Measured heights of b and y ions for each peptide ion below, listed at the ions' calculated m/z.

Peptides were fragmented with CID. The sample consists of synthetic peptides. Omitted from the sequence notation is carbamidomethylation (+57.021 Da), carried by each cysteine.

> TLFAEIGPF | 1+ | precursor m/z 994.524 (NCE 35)
1. 320.160 | 1 = y3
2. 362.207 | 3 = b3
3. 433.245 | 16 = y4
4. 562.287 | 49 = y5
5. 633.324 | 8 = y6
6. 675.371 | 85 = b6
7. 732.393 | 100 = b7
8. 780.393 | 12 = y7
9. 829.445 | 24 = b8

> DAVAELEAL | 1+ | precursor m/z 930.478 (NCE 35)
1. 445.266 | 2 = y4
2. 486.219 | 3 = b5
3. 574.308 | 1 = y5
4. 599.304 | 13 = b6
5. 645.345 | 3 = y6
6. 728.346 | 39 = b7
7. 744.414 | 3 = y7
8. 799.383 | 100 = b8

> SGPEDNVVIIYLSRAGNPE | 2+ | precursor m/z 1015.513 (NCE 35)
1. 359.156 | 3 = y3
2. 371.156 | 2 = b4
3. 416.178 | 2 = y4
4. 486.183 | 8 = b5
5. 487.215 | 17 = y5
6. 600.226 | 2 = b6
7. 616.835 | 3 = y11²⁺
8. 643.316 | 27 = y6
9. 666.370 | 3 = y12²⁺
10. 699.294 | 13 = b7
11. 715.904 | 2 = y13²⁺
12. 730.348 | 50 = y7
13. 772.409 | 7 = b14²⁺
14. 798.363 | 18 = b8
15. 807.928 | 4 = b15²⁺
16. 830.439 | 2 = y15²⁺
17. 836.439 | 12 = b16²⁺
18. 843.432 | 51 = y8
19. 893.460 | 100 = b17²⁺
20. 894.960 | 23 = y16²⁺
21. 911.447 | 32 = b9
22. 941.987 | 24 = b18²⁺
23. 943.486 | 19 = y17²⁺
24. 971.997 | 6 = y18²⁺
25. 1006.495 | 40 = y9
26. 1024.531 | 12 = b10
27. 1119.579 | 77 = y10
28. 1187.594 | 22 = b11
29. 1232.663 | 67 = y11
30. 1300.678 | 22 = b12
31. 1331.732 | 54 = y12
32. 1387.710 | 15 = b13
33. 1430.800 | 7 = y13
34. 1543.812 | 53 = b14
35. 1544.843 | 41 = y14
36. 1614.849 | 21 = b15
37. 1659.870 | 3 = y15
38. 1671.870 | 12 = b16
39. 1785.913 | 68 = b17